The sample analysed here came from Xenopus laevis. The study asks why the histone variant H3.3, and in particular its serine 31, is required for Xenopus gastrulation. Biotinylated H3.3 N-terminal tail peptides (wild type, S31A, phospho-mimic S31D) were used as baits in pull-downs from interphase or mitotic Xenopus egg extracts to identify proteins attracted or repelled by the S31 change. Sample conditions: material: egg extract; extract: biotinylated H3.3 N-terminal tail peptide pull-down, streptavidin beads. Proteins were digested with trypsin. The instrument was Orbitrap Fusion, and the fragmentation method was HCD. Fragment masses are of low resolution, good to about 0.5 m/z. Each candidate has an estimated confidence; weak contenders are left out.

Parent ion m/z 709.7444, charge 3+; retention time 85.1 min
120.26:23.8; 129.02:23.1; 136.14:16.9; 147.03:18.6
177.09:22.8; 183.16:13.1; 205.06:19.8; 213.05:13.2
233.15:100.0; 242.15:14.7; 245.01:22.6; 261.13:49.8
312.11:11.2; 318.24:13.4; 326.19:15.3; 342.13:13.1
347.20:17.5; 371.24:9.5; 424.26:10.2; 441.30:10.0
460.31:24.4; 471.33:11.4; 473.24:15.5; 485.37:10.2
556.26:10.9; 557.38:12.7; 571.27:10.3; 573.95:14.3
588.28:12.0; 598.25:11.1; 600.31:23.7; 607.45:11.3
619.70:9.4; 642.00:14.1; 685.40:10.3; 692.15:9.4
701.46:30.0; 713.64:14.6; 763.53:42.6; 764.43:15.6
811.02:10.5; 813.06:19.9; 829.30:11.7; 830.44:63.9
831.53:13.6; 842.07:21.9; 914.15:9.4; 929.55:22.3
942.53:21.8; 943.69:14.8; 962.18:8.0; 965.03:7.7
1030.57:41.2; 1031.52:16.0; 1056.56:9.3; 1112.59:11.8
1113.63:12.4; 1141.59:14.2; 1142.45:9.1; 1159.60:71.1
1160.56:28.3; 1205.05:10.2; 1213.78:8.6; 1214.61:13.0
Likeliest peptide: GFLQGVVGGVTGIITKPVEGAK [almost certain]
Modified residues: none
Error: +0.7 ppm
Explained intensity: 26%
Backbone bonds with an ion: 10 of 21
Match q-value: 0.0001
Ions assigned:
mz,ion
129.02,y1-H2O
147.03,y1
177.09,a2
205.06,b2
318.24,b3
600.31,y6
607.45,y12^2
642.00,y20^3
685.40,y14^2
701.46,b7
763.53,y16^2
813.06,y17^2 or b17^2
942.53,y9
943.69,y9 isotope
962.18,y20^2
1112.59,y11
1213.78,y12